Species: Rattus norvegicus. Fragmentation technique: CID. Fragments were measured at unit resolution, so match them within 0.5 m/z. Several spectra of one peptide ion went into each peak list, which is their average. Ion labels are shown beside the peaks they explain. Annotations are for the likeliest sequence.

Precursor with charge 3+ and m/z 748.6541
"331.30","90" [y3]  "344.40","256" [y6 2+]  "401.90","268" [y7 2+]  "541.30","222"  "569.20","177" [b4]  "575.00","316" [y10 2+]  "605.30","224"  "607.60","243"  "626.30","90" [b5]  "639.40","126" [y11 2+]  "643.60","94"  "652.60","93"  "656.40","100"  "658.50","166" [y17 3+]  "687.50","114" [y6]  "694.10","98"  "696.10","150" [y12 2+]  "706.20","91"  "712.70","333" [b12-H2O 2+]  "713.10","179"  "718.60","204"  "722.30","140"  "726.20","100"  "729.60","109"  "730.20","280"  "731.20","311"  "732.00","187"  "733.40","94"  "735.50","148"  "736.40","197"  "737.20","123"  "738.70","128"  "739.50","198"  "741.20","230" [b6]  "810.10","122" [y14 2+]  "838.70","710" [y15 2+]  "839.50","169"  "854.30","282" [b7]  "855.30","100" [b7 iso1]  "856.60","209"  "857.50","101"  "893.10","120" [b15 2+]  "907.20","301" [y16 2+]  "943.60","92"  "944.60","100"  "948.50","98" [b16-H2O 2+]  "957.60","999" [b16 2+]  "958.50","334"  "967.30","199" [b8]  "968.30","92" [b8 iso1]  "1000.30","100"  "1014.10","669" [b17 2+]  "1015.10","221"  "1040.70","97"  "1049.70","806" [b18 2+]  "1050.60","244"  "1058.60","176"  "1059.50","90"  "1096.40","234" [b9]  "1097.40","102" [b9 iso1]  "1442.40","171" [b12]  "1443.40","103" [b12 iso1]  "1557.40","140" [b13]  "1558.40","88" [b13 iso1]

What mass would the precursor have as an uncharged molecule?
It is 2242.940 Da, since (m/z − 1.00728) × 3 gives that value.

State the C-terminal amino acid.
Lysine, i.e. K.

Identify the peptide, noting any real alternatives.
{"E[Glu->pyro-Glu]C[Carbamidomethyl]C[Carbamidomethyl]HGDLLEC[Carbamidomethyl]ADDRAELAK": "99%"}

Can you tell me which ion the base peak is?
At m/z 957.60 the ion is b16 2+, which denotes the first 16 residues (ECCHGDLLECADDRAE), charge 2+.

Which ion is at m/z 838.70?
m/z 838.70 is y15 2+: the last 15 residues (GDLLECADDRAELAK), charge 2+.